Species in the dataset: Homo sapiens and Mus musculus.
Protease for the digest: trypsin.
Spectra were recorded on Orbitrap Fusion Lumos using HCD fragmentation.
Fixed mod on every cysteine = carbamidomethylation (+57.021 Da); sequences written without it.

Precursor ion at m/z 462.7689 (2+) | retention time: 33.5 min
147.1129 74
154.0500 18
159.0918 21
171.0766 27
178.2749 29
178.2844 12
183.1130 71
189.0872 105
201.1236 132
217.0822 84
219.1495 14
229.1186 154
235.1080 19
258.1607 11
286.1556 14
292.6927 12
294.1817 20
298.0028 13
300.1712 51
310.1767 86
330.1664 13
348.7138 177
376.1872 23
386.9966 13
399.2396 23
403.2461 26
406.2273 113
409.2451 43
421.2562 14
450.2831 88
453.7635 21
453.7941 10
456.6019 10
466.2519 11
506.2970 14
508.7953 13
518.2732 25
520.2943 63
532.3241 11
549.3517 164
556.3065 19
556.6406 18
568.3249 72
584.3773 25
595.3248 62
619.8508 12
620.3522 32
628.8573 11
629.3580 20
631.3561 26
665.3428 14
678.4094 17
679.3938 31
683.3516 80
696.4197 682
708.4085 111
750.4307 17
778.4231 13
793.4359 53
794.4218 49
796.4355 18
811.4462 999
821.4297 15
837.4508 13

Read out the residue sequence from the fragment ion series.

Since the precursor at m/z 462.7689 has charge 2+, its neutral mass is 923.523 Da.

Stepping through the y ions from the C-terminus, beginning from water plus a proton (19.018):
y1 147.1129: +128.0951 = K
y2 294.1817: +147.0688 = F
y3 450.2831: +156.1014 = R
y4 549.3517: +99.0686 = V
y5 696.4197: +147.0680 = F
y6 811.4462: +115.0265 = D
Delta (MH+ - last y): 113.08 = L/I

b ions in order from the N-terminus, measured from a proton (1.007):
b2 229.1186: +228.1113 = perhaps D + L/I, or E + V, or M + P (order unknown)
b3 376.1872: +147.0686 = F
b5 631.3561: +255.1689 = perhaps R + V (order unknown)
b6 778.4231: +147.0670 = F
From the final b ion to the whole peptide (MH+ minus water): 128.10 = K

The matched peptide is IDFVRFK, calculated mass 923.523 Da. Caveat: nothing in these steps tells L from I.

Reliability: near certain
Peak annotations: 811.4462 y_6, 696.4197 y_5, 348.7138 y_5++, 549.3517 y_4, 229.1186 b_2, 201.1236 a_2, 406.2273 y_6++, 450.2831 y_3, 147.1129 y_1, 793.4359 y_6-H2O, 794.4218 y_6-NH3, 679.3938 y_5-NH3, 403.2461 internal-FVR, 631.3561 b_5, 518.2732 internal-DFVR, 376.1872 b_3, 453.7635 parent-H2O++, 294.1817 y_2, 750.4307 a_6, 778.4231 b_6, 532.3241 y_4-NH3